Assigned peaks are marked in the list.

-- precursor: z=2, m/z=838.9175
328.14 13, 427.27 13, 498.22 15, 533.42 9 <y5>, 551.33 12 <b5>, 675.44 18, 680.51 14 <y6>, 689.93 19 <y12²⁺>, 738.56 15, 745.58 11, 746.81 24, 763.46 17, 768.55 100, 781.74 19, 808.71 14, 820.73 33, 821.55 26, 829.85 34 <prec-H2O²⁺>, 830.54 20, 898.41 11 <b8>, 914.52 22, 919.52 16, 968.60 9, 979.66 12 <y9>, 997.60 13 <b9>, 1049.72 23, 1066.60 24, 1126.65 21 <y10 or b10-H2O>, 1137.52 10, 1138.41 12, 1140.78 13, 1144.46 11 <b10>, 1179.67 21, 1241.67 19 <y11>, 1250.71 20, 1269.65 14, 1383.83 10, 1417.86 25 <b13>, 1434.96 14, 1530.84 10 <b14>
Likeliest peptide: ALNHDFAEVFTGDIK
Chance of being right: 0.99
Modified residues: none
Calculated mass: 1675.8206 Da
Error: -0.1 ppm
Cleavages seen: 9 of 14
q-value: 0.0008
Protein: Uncharacterized protein (NWMN_0725, A0A0H3K7K3)
Location: 64-78
Organism: Staphylococcus aureus
Order taken from the database: A1-N3, A7-E8, T11-D13

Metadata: Sample origin: Staphylococcus aureus subsp. aureus str. Newman. The sample: strain: Newman; material: cells; medium: chemically defined medium without methionine; treatment: methionine addition after methionine deprivation; dose: 10 mM methionine. Digestion of the proteins employed trypsin. Expect fragment mass errors of up to 0.5 m/z.